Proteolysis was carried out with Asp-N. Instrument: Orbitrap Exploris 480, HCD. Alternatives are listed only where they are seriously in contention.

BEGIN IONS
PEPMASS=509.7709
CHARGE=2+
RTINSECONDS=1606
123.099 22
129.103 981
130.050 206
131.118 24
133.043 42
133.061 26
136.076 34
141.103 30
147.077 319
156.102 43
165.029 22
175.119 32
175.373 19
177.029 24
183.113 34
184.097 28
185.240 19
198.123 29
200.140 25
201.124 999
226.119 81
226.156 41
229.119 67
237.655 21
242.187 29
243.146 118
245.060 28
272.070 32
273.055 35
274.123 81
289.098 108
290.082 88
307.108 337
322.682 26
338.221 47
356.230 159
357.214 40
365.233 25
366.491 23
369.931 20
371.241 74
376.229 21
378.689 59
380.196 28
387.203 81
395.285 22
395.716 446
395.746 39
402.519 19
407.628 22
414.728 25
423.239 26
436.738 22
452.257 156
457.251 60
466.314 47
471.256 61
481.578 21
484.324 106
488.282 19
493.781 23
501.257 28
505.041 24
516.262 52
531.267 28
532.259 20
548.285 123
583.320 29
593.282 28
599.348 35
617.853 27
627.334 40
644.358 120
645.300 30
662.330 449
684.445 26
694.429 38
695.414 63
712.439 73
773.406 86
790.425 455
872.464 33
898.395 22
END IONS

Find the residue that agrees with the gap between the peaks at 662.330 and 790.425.
Peak-to-peak difference 128.095; matches lysine (K), residue mass 128.095.

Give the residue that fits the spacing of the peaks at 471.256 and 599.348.
Taking the difference yields 128.092, in agreement with lysine (K), residue mass 128.095.

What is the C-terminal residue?
That is glutamine (Q).

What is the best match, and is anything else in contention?
* DIKNKIC[Carbamidomethyl]Q (confidence 99%)

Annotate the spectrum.
147.08	y1
307.11	y2
548.29	y4
662.33	y5
790.43	y6
395.72	y6²⁺
452.26	y7²⁺
229.12	b2
357.21	b3
471.26	b4
599.35	b5
712.44	b6
872.46	b7
436.74	b7²⁺
130.05	y1-NH3
289.10	y2-H2O
290.08	y2-NH3
645.30	y5-NH3
773.41	y6-NH3
387.20	y6-NH3²⁺
694.43	b6-H2O
695.41	b6-NH3
201.12	a2
684.45	a6
501.26	p-NH3²⁺
242.19	int. IK
243.15	int. KN
274.12	int. IC[Carbamidomethyl]
356.23	int. IKN
371.24	int. KNK
484.32	int. IKNK
516.26	int. NKIC[Carbamidomethyl]
133.04	imm. C(cam)

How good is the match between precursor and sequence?
Taking 509.7711 as the calculated m/z, the error equals -0.5 ppm.

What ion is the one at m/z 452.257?
The m/z 452.257 peak is y7²⁺, meaning the last 7 residues (IKNKICQ), charge 2+.